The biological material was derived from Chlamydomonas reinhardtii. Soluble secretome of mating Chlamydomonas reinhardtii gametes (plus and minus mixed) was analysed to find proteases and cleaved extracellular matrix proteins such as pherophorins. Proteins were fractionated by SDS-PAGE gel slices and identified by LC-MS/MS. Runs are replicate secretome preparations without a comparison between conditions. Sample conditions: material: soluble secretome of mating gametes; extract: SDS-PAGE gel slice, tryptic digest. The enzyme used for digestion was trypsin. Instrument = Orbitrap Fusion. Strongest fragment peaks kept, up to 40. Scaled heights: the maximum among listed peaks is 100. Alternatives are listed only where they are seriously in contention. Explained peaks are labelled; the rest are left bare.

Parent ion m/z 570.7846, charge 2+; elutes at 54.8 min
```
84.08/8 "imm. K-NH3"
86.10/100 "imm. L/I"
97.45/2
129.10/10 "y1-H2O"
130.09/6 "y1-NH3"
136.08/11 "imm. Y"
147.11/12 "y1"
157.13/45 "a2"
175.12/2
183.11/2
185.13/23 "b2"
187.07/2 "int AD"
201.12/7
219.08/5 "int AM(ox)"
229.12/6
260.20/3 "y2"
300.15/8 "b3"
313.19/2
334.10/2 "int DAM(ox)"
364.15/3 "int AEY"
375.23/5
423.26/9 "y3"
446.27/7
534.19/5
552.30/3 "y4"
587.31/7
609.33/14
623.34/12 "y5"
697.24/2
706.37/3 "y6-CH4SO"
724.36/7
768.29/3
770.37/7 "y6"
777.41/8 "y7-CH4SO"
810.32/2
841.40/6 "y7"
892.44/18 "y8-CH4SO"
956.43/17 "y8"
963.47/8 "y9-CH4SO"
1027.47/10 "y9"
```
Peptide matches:
* LADAM(ox)AEYIK - 99%
Mass error: +1.2 ppm | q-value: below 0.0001 | Protein: Uroporphyrinogen decarboxylase (CHLRE_02g076300v5, A0A2K3E068) | Position in protein: 222-231 | Organism: Chlamydomonas reinhardtii | Measured neutral mass: 1139.555 Da